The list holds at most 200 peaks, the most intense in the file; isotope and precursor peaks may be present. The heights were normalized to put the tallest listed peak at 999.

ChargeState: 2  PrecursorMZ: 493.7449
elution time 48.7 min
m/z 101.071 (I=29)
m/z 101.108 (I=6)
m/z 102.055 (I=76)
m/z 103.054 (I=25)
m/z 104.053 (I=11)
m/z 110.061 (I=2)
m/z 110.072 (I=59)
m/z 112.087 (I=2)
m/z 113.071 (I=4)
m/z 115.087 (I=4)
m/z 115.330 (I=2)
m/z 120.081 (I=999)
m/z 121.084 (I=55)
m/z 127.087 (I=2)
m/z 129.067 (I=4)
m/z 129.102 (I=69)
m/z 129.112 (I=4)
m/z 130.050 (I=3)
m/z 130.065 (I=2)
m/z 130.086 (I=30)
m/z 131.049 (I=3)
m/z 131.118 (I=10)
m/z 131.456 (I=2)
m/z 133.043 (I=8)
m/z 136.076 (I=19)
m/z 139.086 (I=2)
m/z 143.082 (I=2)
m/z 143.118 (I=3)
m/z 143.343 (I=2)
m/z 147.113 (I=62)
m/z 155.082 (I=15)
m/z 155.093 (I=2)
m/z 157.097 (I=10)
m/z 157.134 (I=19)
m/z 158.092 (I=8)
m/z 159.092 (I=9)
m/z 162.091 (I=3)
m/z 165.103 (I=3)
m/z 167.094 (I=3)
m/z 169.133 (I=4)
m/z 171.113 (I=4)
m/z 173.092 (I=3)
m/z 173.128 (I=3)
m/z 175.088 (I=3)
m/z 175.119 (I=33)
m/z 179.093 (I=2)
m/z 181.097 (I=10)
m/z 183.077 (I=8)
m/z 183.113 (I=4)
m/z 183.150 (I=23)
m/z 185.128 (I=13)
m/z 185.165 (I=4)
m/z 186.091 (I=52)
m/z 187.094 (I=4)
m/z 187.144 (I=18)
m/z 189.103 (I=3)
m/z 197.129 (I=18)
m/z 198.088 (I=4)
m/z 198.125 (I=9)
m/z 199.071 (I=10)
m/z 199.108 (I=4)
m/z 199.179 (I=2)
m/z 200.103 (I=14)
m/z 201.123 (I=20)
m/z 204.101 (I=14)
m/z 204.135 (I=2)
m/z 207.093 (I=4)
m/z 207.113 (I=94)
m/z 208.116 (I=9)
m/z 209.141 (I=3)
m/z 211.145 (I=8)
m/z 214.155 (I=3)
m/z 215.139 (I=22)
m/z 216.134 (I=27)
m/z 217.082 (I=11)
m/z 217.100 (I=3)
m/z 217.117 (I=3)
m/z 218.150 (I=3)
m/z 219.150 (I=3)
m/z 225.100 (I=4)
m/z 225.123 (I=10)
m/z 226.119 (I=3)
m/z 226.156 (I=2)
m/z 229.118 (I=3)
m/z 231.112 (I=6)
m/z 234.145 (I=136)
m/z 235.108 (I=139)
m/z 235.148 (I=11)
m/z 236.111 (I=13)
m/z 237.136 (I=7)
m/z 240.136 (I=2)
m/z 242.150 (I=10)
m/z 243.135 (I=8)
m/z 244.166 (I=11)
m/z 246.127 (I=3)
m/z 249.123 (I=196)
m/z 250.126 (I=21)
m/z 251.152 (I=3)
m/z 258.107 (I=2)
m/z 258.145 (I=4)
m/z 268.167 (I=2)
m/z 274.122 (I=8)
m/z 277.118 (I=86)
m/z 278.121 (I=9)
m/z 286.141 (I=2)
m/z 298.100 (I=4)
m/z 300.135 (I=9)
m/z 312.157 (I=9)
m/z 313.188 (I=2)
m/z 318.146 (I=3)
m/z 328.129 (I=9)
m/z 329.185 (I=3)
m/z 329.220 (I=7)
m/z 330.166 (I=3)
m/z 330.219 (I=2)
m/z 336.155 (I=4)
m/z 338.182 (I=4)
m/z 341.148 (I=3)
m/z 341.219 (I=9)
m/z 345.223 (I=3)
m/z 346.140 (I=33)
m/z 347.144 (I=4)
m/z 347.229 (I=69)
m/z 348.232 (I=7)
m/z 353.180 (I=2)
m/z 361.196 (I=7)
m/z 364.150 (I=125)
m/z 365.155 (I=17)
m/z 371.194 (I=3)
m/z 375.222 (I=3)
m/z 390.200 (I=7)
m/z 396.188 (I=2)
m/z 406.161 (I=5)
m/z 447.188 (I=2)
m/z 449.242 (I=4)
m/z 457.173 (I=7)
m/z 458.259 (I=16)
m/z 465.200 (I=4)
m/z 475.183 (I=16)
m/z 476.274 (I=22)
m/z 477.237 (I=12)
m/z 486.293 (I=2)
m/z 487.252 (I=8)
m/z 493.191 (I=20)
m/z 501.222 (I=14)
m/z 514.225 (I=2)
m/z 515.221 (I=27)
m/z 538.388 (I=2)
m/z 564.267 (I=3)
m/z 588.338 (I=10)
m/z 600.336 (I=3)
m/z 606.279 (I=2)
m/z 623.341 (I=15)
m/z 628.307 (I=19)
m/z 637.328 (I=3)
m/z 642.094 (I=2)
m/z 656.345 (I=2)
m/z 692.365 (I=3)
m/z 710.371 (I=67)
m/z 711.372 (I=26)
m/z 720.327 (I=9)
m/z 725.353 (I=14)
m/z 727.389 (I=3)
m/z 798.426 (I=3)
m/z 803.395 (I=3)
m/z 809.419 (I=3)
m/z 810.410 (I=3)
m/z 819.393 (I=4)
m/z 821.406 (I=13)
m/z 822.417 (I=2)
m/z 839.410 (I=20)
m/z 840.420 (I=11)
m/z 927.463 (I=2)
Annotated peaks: y1 +K = 147.113, y2 +S = 234.145, y3 +I = 347.229, y4 +E = 476.274, y5 +F = 623.341, y6 +S = 710.371, y7 +E = 839.410, b2 +FE = 277.118, b3 +S = 364.150, y1-H2O = 129.102, y1-NH3 = 130.086, y2-H2O = 216.134, y2-NH3 = 217.117, y3-H2O = 329.220, y4-H2O = 458.259, y6-H2O = 692.365, y7-H2O = 821.406, b3-H2O = 346.140, a2 = 249.123, a3 = 336.155, int IS-CO = 173.128, int IS-H2O = 183.113, int ES-H2O = 199.071, int IS = 201.123, int SF-CO = 207.113, int EI-CO = 215.139, int ES = 217.082, int EI-H2O = 225.123, int SF = 235.108, int EI = 243.135, int EIS-H2O = 312.157, int EIS = 330.166, int FEI = 390.200, int SFEI = 477.237, int ESFE = 493.191, immonium K = 101.108, immonium E = 102.055, immonium F = 120.081, immonium F+i = 121.084, int SF-CO+i = 208.116, y2+i = 235.148, int SF+i = 236.111, a2+i = 250.126, b2+i = 278.121, b3-H2O+i = 347.144, y3+i = 348.232, b3+i = 365.155, y6+i = 711.372, y7+i = 840.420
Possible identities: {"FESFEISK": 0.99}
Monoisotopic mass: 985.4757 Da
Share of listed intensity explained: 75%
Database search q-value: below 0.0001
Neutral mass: 985.475 Da
Order not fixed by the main ion series: none

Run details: The sample was obtained from Mus musculus. Experimental condition: strain: C57BL/6J; material: hippocampus; time: 7 days after status epilepticus induction. Digestion protease: trypsin. The instrument was Q Exactive.